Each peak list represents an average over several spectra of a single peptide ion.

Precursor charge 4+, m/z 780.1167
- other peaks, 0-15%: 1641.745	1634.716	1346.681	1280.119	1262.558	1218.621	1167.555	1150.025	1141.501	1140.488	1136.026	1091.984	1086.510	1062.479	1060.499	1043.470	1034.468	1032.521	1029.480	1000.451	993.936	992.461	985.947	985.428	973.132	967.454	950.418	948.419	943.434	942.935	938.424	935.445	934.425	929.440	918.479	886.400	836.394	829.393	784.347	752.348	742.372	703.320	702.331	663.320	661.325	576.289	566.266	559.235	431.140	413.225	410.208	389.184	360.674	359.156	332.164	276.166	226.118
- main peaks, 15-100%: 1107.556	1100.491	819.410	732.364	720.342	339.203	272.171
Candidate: AEN(+0.98)DKPQYLSDWWHQSVNVVGSYHTR (near certain)
Modified residues: deamidation on N3 | Explained intensity: 63% | Bond coverage: 18 of 25 | Source protein: Nucleoside-specific channel-forming protein Tsx (tsx, P0A927) | Residues: 23-48
Peak annotations:
- 276.166: y2
- 413.225: y3
- 576.289: y4
- 663.320: y5
- 332.164: y5^2+
- 720.342: y6
- 360.674: y6^2+
- 819.410: y7
- 410.208: y7^2+
- 918.479: y8
- 1032.521: y9
- 1218.621: y11
- 1346.681: y12
- 742.372: y13^2+
- 1029.480: y17^2+
- 1167.555: y19^2+
- 1280.119: y21^2+
- 973.132: y24^3+
- 431.140: b4
- 559.235: b5
- 784.347: b7
- 1060.499: b9
- 1262.558: b11
- 1634.716: b13
- 950.418: b15^2+
- 993.936: b16^2+
- 1043.470: b17^2+
- 1100.491: b18^2+
- 1150.025: b19^2+
- 702.331: y6-H2O
- 703.320: y6-NH3
- 985.428: b16-NH3^2+
- 1034.468: b17-H2O^2+
- 1091.984: b18-NH3^2+
- 1141.501: b19-NH3^2+
- 226.118: int(PQ)
- 359.156: int(N(+0.98)DK)
- 389.184: int(PQY)

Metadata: Organism of origin: Escherichia coli. For these spectra the fragmentation method was HCD.